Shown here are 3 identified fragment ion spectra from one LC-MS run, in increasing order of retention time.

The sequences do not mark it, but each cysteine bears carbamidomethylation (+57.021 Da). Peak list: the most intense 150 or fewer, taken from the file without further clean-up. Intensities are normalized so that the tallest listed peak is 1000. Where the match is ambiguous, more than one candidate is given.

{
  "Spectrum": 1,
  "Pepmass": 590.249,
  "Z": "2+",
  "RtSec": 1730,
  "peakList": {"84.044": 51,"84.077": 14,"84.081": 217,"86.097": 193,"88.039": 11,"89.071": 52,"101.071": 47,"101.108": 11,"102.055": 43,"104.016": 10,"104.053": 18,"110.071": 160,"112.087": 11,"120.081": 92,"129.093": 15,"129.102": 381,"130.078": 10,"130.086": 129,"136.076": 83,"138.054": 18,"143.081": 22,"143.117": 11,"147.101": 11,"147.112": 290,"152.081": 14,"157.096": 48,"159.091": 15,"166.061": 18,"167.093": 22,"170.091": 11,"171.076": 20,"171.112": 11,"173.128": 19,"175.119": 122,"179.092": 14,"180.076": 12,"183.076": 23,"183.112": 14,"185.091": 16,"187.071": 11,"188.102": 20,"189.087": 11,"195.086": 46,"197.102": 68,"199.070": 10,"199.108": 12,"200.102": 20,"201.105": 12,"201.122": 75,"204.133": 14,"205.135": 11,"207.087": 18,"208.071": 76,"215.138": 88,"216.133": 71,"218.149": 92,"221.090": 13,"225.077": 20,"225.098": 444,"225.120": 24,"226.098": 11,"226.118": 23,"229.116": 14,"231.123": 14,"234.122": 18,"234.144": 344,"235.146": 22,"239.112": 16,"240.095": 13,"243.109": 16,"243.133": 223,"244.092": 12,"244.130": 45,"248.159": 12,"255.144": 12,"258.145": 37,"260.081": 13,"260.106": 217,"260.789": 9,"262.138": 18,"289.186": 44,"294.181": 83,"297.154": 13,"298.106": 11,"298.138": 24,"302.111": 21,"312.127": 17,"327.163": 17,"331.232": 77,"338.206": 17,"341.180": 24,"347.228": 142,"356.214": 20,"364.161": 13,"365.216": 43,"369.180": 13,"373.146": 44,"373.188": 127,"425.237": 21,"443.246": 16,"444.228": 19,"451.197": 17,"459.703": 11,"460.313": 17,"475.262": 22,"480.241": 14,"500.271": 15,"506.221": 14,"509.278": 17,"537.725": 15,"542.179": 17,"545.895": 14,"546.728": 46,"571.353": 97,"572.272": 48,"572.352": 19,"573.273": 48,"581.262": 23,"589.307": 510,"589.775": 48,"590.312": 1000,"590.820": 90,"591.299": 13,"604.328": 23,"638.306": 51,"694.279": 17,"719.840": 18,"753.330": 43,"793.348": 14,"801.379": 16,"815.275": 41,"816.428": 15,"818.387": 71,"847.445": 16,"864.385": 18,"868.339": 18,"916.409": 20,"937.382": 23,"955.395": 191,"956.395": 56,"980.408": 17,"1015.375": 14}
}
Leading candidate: SHSDN[Deamidated]GTDAFK (0.99)
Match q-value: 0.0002; Protein match: Sorbin and SH3 domain-containing protein 2 (Sorbs2, Q3UTJ2); Stretches of unproven order: G6-T7
Fragment annotation: 147.11 (y1), 294.18 (y2), 365.22 (y3), 480.24 (y4), 638.31 (y6), 753.33 (y7), 955.40 (y9), 546.73 (y10²⁺), 225.10 (b2), 312.13 (b3), 542.18 (b5), 815.28 (b8), 129.10 (y1-H2O), 130.09 (y1-NH3), 937.38 (y9-H2O), 537.73 (y10-H2O²⁺), 207.09 (b2-H2O), 1015.38 (b10-H2O), 197.10 (a2), 84.08 (immonium K-NH3), 88.04 (immonium D), 101.11 (immonium K), 110.07 (immonium H), 120.08 (immonium F), 226.10 (b2+i), 956.40 (y9+i)

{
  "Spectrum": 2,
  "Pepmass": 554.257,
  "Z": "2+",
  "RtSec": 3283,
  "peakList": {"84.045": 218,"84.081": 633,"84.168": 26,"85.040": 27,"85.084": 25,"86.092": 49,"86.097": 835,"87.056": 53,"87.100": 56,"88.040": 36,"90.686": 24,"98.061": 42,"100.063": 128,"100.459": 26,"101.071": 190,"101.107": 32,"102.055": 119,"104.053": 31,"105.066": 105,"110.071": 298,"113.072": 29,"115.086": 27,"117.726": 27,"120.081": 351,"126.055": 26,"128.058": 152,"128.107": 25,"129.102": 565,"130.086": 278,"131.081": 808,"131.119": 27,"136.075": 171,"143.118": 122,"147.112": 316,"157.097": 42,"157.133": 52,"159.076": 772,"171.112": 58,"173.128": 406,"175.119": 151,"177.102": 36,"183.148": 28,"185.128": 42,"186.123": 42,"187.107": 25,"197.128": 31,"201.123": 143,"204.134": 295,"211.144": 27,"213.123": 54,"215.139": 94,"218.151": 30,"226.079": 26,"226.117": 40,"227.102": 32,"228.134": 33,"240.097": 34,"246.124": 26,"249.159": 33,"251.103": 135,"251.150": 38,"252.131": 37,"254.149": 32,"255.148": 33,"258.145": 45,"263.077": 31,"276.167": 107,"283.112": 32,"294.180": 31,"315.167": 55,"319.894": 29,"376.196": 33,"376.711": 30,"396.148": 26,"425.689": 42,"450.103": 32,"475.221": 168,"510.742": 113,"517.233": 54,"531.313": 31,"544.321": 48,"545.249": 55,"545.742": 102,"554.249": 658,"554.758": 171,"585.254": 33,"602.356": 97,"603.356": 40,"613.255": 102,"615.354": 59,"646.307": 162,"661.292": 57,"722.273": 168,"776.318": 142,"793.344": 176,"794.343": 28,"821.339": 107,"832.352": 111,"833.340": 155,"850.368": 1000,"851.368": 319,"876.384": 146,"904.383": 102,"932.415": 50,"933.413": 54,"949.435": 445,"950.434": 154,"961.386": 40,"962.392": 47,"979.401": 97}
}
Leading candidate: SAVGFEYQGK plus a sodium ion in place of a proton (+21.982 Da), site not determined (0.90)
Protein match: Src substrate cortactin (Cttn, Q60598)
Fragment annotation: 147.11 (y1), 204.13 (y2), 793.34 (y6), 850.37 (y7), 425.69 (y7²⁺), 949.44 (y8), 475.22 (y8²⁺), 510.74 (y9²⁺), 159.08 (b2), 258.15 (b3), 315.17 (b4), 613.26 (b6), 776.32 (b7), 904.38 (b8), 961.39 (b9), 129.10 (y1-H2O), 130.09 (y1-NH3), 186.12 (y2-H2O), 187.11 (y2-NH3), 832.35 (y7-H2O), 833.34 (y7-NH3), 932.42 (y8-NH3), 131.08 (a2), 876.38 (a8), 545.25 (parent-H2O²⁺), 545.74 (parent-NH3²⁺), 143.12 (int AV-CO), 157.10 (int VG), 171.11 (int AV), 228.13 (int AVG), 84.05 (immonium Q-NH3), 84.08 (immonium K-NH3), 101.07 (immonium Q), 101.11 (immonium K), 120.08 (immonium F), 136.08 (immonium Y), 85.08 (immonium K-NH3+i), 794.34 (y6+i), 851.37 (y7+i), 933.41 (y8-NH3+i), 950.43 (y8+i), 962.39 (b9+i)

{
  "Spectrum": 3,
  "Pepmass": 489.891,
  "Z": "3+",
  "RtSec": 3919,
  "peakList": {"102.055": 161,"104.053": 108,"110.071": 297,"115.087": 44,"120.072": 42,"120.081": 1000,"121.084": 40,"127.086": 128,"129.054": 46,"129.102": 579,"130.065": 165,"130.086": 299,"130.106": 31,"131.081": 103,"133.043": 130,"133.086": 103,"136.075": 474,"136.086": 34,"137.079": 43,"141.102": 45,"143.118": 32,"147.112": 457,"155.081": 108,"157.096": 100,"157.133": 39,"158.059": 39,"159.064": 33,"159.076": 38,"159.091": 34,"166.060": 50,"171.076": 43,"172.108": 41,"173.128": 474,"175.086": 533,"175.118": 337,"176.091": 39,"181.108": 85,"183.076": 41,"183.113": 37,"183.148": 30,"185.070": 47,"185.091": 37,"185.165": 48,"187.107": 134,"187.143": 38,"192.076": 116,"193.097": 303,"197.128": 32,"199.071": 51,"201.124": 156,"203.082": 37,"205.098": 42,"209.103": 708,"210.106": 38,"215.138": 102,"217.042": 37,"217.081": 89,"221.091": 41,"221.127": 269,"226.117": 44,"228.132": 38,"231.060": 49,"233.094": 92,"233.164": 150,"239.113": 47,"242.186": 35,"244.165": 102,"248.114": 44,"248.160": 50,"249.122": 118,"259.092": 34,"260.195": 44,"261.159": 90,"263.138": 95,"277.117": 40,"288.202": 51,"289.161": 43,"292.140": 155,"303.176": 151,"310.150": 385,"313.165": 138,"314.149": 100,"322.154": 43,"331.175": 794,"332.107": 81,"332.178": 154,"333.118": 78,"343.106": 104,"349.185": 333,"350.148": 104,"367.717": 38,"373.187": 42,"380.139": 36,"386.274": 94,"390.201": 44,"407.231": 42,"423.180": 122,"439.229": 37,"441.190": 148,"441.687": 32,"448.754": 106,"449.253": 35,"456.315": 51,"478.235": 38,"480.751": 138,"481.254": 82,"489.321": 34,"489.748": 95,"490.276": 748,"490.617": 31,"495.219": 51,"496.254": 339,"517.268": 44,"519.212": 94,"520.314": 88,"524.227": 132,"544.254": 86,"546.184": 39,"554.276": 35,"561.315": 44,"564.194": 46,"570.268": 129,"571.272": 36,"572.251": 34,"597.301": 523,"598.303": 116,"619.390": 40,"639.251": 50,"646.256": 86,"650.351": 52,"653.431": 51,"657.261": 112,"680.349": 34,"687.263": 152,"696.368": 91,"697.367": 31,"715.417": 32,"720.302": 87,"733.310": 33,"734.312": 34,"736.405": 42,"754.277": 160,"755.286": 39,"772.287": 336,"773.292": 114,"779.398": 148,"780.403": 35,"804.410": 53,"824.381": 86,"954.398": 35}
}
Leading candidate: AHTMTDDVTFW[Oxidation]K (0.90)
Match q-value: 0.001; Stretches of unproven order: A1-H2, T5-D6
Fragment annotation: 147.11 (y1), 349.19 (y2), 496.25 (y3), 597.30 (y4), 696.37 (y5), 209.10 (b2), 310.15 (b3), 441.19 (b4), 657.26 (b6), 772.29 (b7), 129.10 (y1-H2O), 130.09 (y1-NH3), 331.18 (y2-H2O), 292.14 (b3-H2O), 423.18 (b4-H2O), 524.23 (b5-H2O), 639.25 (b6-H2O), 754.28 (b7-H2O), 954.40 (b9-H2O), 181.11 (a2), 332.11 (int TDD), 104.05 (immonium M), 110.07 (immonium H), 120.08 (immonium F), 159.09 (immonium W), 121.08 (immonium F+i), 130.11 (y1-H2O+i), 210.11 (b2+i), 332.18 (y2-H2O+i), 598.30 (y4+i), 697.37 (y5+i), 755.29 (b7-H2O+i), 773.29 (b7+i)

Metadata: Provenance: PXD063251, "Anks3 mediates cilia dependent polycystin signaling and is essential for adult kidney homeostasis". organism=Mus musculus. The study asks how Anks3 mediates cilia-dependent polycystin signaling in the kidney. Anks3 was immunoprecipitated from primary kidney cell cultures of an inducible Pkd1 conditional mouse line, with (Pkd1 knockout) or without (wild type) in vitro doxycycline induction, three mice each. The Anks3 interactors and phosphorylation changes were compared by label-free proteomics. Experimental condition: strain: Pkd1 flox/flox; Pax8rtTA; TetOCre; material: primary kidney cell culture; extract: anti-Anks3 immunoprecipitate, 75 kDa gel band. The proteins had been digested by trypsin. Measured on Q Exactive Plus.